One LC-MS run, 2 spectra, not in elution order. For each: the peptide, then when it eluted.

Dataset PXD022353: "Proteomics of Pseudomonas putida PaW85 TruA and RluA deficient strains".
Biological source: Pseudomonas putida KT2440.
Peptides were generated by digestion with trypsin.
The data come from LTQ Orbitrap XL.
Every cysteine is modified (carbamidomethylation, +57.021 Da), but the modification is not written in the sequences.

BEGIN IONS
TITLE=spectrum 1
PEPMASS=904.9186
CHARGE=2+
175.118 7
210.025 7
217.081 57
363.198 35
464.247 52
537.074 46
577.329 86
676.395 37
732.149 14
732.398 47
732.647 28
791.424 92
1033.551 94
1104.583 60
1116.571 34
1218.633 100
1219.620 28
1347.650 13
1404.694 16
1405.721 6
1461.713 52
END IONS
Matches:
1. TDMGGENAEIDVLTSTR: almost certain
Fragment ions: y1 (175.118), b2 (217.081), y3 (363.198), y4 (464.247), y5 (577.329), y6 (676.395), y7 (791.424), y9 (1033.551), y10 (1104.583), y11 (1218.633), y13 (1404.694), y14 (1461.713)
Recorded at 149.1 min

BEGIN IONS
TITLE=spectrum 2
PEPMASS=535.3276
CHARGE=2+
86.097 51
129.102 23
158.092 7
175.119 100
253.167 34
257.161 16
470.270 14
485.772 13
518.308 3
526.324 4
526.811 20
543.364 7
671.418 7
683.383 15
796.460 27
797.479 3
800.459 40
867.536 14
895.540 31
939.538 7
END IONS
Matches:
1. LREQGVIVR: almost certain
Fragment ions: imm L/I (86.097), y1-NH3 (158.092), y1 (175.119), b2-NH3 (253.167), y2-NH3 (257.161), y8-NH3++ (470.270), prec-H2O++ (526.324), prec-NH3++ (526.811), y5 (543.364), y6 (671.418), b6 (683.383), b7 (796.460), y7 (800.459), a8 (867.536), b8 (895.540), y8-NH3 (939.538)
Recorded at 52.7 min